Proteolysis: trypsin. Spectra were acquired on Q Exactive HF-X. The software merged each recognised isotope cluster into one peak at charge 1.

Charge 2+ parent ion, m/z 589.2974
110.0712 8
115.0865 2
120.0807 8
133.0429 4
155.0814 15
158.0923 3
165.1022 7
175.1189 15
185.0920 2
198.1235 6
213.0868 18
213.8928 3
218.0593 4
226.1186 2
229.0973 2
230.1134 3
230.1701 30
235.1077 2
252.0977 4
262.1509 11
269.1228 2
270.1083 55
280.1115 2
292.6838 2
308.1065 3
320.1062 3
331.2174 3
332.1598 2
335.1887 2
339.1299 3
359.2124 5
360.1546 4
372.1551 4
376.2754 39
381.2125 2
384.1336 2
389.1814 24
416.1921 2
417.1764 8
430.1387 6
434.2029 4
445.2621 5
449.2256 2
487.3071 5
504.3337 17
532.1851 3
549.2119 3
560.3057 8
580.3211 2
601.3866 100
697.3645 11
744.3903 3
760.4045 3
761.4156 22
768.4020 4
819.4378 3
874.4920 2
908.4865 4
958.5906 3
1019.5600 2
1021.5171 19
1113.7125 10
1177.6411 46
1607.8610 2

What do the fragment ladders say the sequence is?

The precursor is at m/z 589.2974, its charge is 2+, and its neutral mass is 1176.580 Da.

Start at 19.018 (water plus a proton) and follow the y series from the C-terminus:
y1 376.2754: +357.2576 = K(+229.16)
y2 504.3337: +128.0583 = Q
y3 601.3866: +97.0529 = P
y4 761.4156: +160.0290 = C(+57.02)
y5 908.4865: +147.0709 = F
MH+ exceeds the last y ion by 269.10, corresponding to a gap that this step does not resolve

The b-ion series, read from the N-terminus, with a start of 1.007 (one proton):
b2 155.0814: +154.0741 = possibly G + P (order not shown)
b3 270.1083: +115.0269 = D
b4 417.1764: +147.0681 = F

Combined: [154.0741]DFC[Carbamidomethyl]PQK[TMT6plex]. These steps give only the mass of each gap.

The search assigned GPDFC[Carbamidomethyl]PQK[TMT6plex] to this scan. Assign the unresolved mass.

154.0741 Da is GP, whose residues add up to 154.074.
Its calculated mass is 1176.580 Da, and the precursor gives 1176.580.

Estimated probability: 99%
Annotation: 120.0807 -> imm. F; 133.0429 -> imm. C(cam); 155.0814 -> b2; 185.0920 -> internal-PD-CO; 198.1235 -> internal-PQ-CO; 213.0868 -> internal-PD; 226.1186 -> internal-PQ; 230.1701 -> whole tag; 252.0977 -> b3-H2O; 270.1083 -> b3; 280.1115 -> internal-FC[Carbamidomethyl]-CO; 308.1065 -> internal-FC[Carbamidomethyl]; 360.1546 -> internal-PDF; 376.2754 -> y1; 381.2125 -> y4^2; 389.1814 -> a4; 417.1764 -> b4; 487.3071 -> y2-NH3; 504.3337 -> y2; 601.3866 -> y3; 744.3903 -> y4-NH3; 761.4156 -> y4; 908.4865 -> y5